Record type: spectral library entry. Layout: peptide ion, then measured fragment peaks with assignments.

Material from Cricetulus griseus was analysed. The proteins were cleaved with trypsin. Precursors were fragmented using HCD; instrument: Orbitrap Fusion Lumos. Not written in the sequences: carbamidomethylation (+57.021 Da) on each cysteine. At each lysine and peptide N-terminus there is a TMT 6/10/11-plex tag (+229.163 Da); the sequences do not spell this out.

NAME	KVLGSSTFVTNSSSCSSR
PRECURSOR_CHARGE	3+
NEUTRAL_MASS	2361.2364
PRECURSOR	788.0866
m/z  intensidade  atribuição
120.081  24  Imm-F
158.092  9  y1-NH3
175.119  19  y1
178.262  100
230.170  46  whole tag
248.181  13
262.151  24  y2
280.221  13
294.218  21  b1 2+
329.755  32
343.260  8
343.752  25  b2 2+
349.184  10  y3
376.276  8
386.297  14
400.294  26  b3 2+
428.805  14  b4 2+
458.324  18
472.321  29  b5 2+
501.840  25
506.833  9  b6-H2O 2+
515.837  60  b6 2+
544.348  13
548.351  7
552.364  43
557.356  55  b7-H2O 2+
566.361  75  b7 2+
587.428  14  b1
596.246  12  y5
625.898  27
630.889  16  b8-H2O 2+
631.392  17  b8-H2O 2+ iso1
639.895  53  b8 2+
675.431  9
683.279  18  y6
686.497  11  b2
689.430  24  b9 2+
739.953  9  b10 2+
770.309  39  y7
834.569  8
856.601  7  b4
867.329  11  y8-NH3
884.353  48  y8
941.373  8
942.105  9
942.355  14
967.390  9  y9-H2O
968.375  11  y9-NH3
985.401  89  y9
1030.670  10  b6
1084.470  39  y10
1103.066  11
1103.721  8  a7
1104.569  17
1113.706  9  b7-H2O
1131.715  17  b7
1231.540  21  y11
1250.794  10  a8
1278.783  12  b8
1332.585  10  y12
1419.616  8  y13
1563.669  16  y15
1676.756  11  y16
1991.517  11
END
How sure: almost certain

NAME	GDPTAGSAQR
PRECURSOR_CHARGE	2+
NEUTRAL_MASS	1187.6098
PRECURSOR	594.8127
m/z  intensidade  atribuição
133.267  3
160.669  3
166.412  3
167.056  4
169.259  3
173.792  3
175.119  15  y1
178.259  64
178.266  10
180.585  3
188.527  3
188.808  3
192.087  3
203.729  4
210.791  3
214.995  4
230.170  12  whole tag
243.978  4
248.181  8
273.266  4
277.804  4
285.010  13
286.151  5  y2-NH3
287.007  9
287.192  7  b1
299.062  6
327.177  5
330.234  12
335.883  4
352.752  4
353.891  16
355.070  7
357.068  10
362.892  9
402.219  50  b2
420.782  4
422.849  4
464.956  4
518.267  6  y5
574.298  4
576.861  11
589.309  4  y6
600.319  5  b4
677.498  4
689.437  4
727.375  5
769.392  5  y8-H2O
770.380  7  y8-NH3
787.406  100  y8
797.397  5  b7-H2O
815.411  10  b7
886.448  5  b8
1030.492  6
1031.491  9
1034.498  13
1077.933  5
1156.563  4
END
How sure: almost certain

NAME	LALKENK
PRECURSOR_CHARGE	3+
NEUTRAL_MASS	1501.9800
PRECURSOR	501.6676
m/z  intensidade  atribuição
155.126  5
159.133  3
173.150  5
175.156  4
178.260  9
186.153  6
188.160  6
230.170  100  whole tag
248.181  6
301.244  8
315.260  18  a1
329.239  9
343.255  27  b1
376.276  14  y1
414.291  17  b2
442.323  7
488.814  6  y4 2+
490.319  15  y2
493.345  3
507.342  7  b5 2+
527.376  10  b3
543.878  4
545.355  11  y5 2+
560.361  14
564.363  6  b6 2+
564.856  7
573.369  14
580.874  30  y6 2+
587.394  5
619.361  17  y3
637.416  23
659.428  5
664.423  5
664.924  7
665.928  7
672.441  4
672.935  64
674.938  97
726.507  3
730.515  5
818.493  5
822.501  5
844.551  4
847.557  5
859.557  3
931.577  4
935.585  4
973.597  4
987.605  3
991.610  4
1002.614  6
1004.615  6
1006.622  10
1115.698  6
1117.700  5
1119.706  7
1169.709  4
1172.717  3
1176.728  6
1186.735  30
1188.742  12
1190.736  27
1192.758  11
1194.749  44
END
How sure: almost certain

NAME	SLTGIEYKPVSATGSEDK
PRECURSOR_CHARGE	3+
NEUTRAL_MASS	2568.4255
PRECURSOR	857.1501
m/z  intensidade  atribuição
136.076  3  Imm-Y
138.055  4
169.134  2
173.150  5
175.119  3
175.156  4
178.260  14
186.153  4
188.160  6
230.170  100  whole tag
248.181  20
289.207  5  a1
313.244  5
317.202  18  b1
330.271  3
376.276  42  y1
386.261  4
402.291  6  a2
430.286  14  b2
473.328  5
487.309  2
491.303  9  y2
521.329  3  int YK
531.335  11  b3
570.345  3  b4-H2O
588.356  18  b4
620.347  4  y3
650.371  3  int EYK
661.909  14
673.445  9  a5
675.906  27  b8 2+
701.440  15  b5
707.378  5  y4
759.969  6
764.399  11  y5
773.966  6  b10 2+
788.951  3  y11 2+
802.488  4  a6
817.482  4  b11 2+
820.477  3
830.483  20  b6
865.447  12  y6
870.483  4  y12 2+
921.524  4
936.484  9  y7
965.552  4  a7
993.546  11  b7
1005.505  3  y8-H2O
1010.572  12
1020.058  3  y15 2+
1023.516  18  y8
1065.518  3
1070.582  3  y16 2+
1097.587  4  b17 2+
1122.584  4  y9
1170.640  3
1192.675  4
1193.678  6
1196.687  8
1201.626  5  y10-H2O
1206.160  4
1206.659  8
1219.638  42  y10
1350.804  4  b8
END
How sure: almost certain

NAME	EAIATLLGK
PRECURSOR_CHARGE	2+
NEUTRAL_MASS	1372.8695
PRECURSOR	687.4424
m/z  intensidade  atribuição
120.081  6
173.150  8
175.119  6
175.156  4
178.258  43
178.265  23
186.153  7
188.160  7
230.170  100  whole tag
248.181  13
331.218  18  a1
359.213  48  b1
360.028  3
361.026  4
362.024  3
376.276  38  y1
399.765  5
402.255  16  a2
430.250  72  b2
433.297  48  y2
435.302  13
449.300  15
473.330  4
491.845  3
492.346  4
505.318  3
505.842  11
506.344  13
515.340  16  a3
543.334  53  b3
546.381  40  y3
555.374  3
555.878  11
587.428  3
589.887  6
590.389  8
598.892  4
599.394  10
602.372  22
614.371  43  b4
616.296  6
659.465  28  y4
665.430  5
671.392  6
678.437  9  p-H2O 2+
697.409  13  b5-H2O
715.419  45  b5
749.440  5
760.513  34  y5
800.507  6  a6
810.493  20  b6-H2O
828.502  36  b6
831.550  47  y6
941.587  27  b7
944.634  23  y7
950.560  3
998.607  8  b8
1015.670  23  y8
1144.715  12
1201.743  5
1215.752  16
1216.753  33
1218.761  26
1219.758  40
END
How sure: almost certain